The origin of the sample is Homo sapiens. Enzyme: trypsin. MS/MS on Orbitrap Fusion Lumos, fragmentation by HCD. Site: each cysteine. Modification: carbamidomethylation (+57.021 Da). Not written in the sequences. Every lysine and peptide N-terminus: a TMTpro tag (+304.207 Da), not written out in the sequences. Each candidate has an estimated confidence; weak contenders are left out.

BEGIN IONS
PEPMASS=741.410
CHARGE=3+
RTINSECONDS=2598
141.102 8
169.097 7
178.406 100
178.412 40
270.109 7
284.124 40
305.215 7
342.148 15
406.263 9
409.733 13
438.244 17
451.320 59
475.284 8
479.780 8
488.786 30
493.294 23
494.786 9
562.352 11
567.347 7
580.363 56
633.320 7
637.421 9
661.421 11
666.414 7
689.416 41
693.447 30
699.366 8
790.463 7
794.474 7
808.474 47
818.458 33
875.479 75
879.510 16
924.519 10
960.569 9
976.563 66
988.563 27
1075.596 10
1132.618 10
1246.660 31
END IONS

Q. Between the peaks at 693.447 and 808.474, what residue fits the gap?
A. The separation is 115.027, consistent with aspartate (D) at residue mass 115.027.

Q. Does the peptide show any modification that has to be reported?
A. No, none to report.

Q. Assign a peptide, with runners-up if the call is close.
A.
1. TSPVEGLSGNPADLEK (secure, 99%)

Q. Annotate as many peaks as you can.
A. 875.479 b6; 976.563 y6; 451.320 y1; 580.363 y2; 808.474 y4; 689.416 b4; 284.124 internal-PAD; 818.458 b5; 1246.660 b10; 488.786 y6^2; 693.447 y3; 988.563 b7; 493.294 b2; 879.510 y5; 562.352 a3; 661.421 a4; 1075.596 b8; 1132.618 b9; 960.569 a7; 406.263 b1; 479.780 y6-H2O^2; 475.284 b2-H2O; 141.102 internal-PA-CO; 790.463 y4-H2O; 169.097 internal-PA; 305.215 tag ion

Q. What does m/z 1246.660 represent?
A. mz=1246.660; ion=b10; description=the first 10 residues (TSPVEGLSGN), charge 1+

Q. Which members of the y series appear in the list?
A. y1, y2, y3, y4, y5 and y6.

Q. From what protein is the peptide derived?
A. Plasma membrane calcium-transporting ATPase 4 (ATP2B4, P23634), residues 60 to 75.